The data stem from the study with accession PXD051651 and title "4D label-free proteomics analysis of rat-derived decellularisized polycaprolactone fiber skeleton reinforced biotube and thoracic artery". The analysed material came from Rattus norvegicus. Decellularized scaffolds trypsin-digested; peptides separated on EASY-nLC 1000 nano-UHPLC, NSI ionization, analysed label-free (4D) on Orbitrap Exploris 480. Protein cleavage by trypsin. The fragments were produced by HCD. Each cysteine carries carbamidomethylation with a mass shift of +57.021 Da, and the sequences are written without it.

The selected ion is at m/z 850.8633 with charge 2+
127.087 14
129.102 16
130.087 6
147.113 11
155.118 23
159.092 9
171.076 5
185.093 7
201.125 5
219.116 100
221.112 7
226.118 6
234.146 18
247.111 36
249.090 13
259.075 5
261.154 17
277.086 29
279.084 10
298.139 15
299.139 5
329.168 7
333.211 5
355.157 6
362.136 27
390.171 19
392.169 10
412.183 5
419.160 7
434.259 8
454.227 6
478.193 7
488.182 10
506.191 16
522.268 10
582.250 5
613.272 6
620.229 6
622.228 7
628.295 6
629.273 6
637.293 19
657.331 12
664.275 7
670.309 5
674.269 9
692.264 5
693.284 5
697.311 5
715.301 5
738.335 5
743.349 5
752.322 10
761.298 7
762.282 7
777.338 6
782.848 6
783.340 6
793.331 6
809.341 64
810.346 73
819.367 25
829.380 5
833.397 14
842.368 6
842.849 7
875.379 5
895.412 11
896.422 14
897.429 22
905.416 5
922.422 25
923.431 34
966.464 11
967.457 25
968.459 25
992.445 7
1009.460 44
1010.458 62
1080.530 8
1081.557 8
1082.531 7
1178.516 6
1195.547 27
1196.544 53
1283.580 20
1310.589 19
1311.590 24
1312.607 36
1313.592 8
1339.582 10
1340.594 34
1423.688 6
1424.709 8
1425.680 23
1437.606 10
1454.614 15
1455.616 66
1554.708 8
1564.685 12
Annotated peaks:
147.113  y1 +K
261.154  y2 +N
522.268  y4 +NF
637.293  y5 +D
752.322  y6 +D
809.341  y7 +G
922.422  y8 +I
1009.460  y9 +S
1195.547  y10 +W
1339.582  y12 +GS
670.309  y12 2+
1454.614  y13 +D
777.338  y14 2+ +V
247.111  b2 +M(+15.99)V
362.136  b3 +D
419.160  b4 +G
506.191  b5 +S
692.264  b6 +W
129.102  y1-H2O
130.087  y1-NH3
992.445  y9-NH3
1178.516  y10-NH3
1437.606  y13-NH3
298.139  b3-CH4SO
488.182  b5-H2O
674.269  b6-H2O
715.301  b7-CH4SO
761.298  b7-H2O
219.116  a2
478.193  a5
664.275  a6
159.092  imm(W)
Possible peptides: {"M(+15.99)VDGSWSIGDDNFNK": "very high"}
Theoretical neutral mass: 1699.7148 Da
Error: -1.6 ppm
Backbone bonds with an ion: 13 of 14
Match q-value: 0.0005
Cleavage: one end was not made by the enzyme
Order not shown by the fragments: N12-F13